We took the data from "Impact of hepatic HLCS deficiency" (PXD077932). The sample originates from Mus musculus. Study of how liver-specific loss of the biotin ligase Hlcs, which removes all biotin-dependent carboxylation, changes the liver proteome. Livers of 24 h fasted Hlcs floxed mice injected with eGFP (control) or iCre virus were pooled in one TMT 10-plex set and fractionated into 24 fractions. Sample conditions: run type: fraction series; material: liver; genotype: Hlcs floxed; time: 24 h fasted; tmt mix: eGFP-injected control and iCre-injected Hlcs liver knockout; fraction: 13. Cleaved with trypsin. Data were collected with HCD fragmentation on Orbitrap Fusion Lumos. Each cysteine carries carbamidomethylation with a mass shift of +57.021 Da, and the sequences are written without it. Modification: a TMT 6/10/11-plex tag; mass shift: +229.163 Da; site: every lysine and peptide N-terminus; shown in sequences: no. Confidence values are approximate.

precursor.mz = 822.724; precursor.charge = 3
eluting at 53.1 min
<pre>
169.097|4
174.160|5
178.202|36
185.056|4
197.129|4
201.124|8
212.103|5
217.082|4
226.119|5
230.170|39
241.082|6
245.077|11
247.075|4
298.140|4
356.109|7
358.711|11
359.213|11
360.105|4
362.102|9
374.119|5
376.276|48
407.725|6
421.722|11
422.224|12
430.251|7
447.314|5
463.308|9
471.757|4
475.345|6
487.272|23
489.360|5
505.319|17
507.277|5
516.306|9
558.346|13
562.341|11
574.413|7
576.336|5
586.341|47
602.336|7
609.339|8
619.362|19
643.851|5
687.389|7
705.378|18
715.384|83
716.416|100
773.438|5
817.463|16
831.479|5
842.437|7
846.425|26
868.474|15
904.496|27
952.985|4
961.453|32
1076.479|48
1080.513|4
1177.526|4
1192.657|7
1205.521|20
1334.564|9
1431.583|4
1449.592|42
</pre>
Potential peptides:
* EAGVEMDDEEDLSTPNEK (confident)
Mods: only the fixed ones
Molecular formula: C96[13C]8H166N22[15N]2O42S
Bond coverage: 17 of 17
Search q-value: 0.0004
From protein: Aspartate--tRNA ligase, cytoplasmic (Dars1, Q922B2)
Residues: 357-374
Measured neutral mass: 2465.150 Da
Order not fixed by the main ion series: none
Identified fragments: int(LS) = 201.124, int(PN) = 212.103, int(DE-CO) = 217.082, intact tag = 230.170, int(DE) = 245.077, int(MD) = 247.075, int(DEE-H2O) = 356.109, y4 2+ = 358.711, b1 = 359.213, int(DDE) = 360.105, int(MDD) = 362.102, int(DEE) = 374.119, y1 = 376.276, b2 = 430.251, b3 = 487.272, y2 = 505.319, a4 = 558.346, b4 = 586.341, y3-NH3 = 602.336, y3 = 619.362, a5 = 687.389, b5 = 715.384, y4 = 716.416, y5 = 817.463, b6 = 846.425, y6 = 904.496, b7 = 961.453, b8 = 1076.479, a9 = 1177.526, b9 = 1205.521, b10 = 1334.564, b11-H2O = 1431.583, b11 = 1449.592